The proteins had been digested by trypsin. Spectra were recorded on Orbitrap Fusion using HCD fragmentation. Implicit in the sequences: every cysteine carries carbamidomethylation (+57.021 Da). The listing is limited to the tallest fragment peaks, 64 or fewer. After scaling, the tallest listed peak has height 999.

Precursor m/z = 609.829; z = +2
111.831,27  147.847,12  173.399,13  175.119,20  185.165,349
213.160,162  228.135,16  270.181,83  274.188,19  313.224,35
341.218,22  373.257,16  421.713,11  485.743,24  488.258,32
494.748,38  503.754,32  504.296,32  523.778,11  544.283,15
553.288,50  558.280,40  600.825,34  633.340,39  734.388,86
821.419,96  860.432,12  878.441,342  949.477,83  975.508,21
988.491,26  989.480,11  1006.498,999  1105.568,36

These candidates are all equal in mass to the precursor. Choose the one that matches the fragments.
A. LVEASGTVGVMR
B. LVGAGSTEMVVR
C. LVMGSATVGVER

LVGAGSTEMVVR, option B. Per candidate, the matched b and y ions number 6 for A, 16 for B and 7 for C.

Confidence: 99%
Marked peaks:
- y1, 175.119
- a2, 185.165
- b2, 213.160
- internal VGA, 228.135
- b3, 270.181
- y2, 274.188
- a4, 313.224
- b4, 341.218
- y3, 373.257
- y10-H2O++, 494.748
- y10++, 503.754
- y4, 504.296
- y11-H2O++, 544.283
- y11++, 553.288
- precursor-H2O++, 600.825
- y5, 633.340
- y6, 734.388
- y7, 821.419
- y8-H2O, 860.432
- y8, 878.441
- y9, 949.477
- y10-H2O, 988.491
- y10-NH3, 989.480
- y10, 1006.498
- y11, 1105.568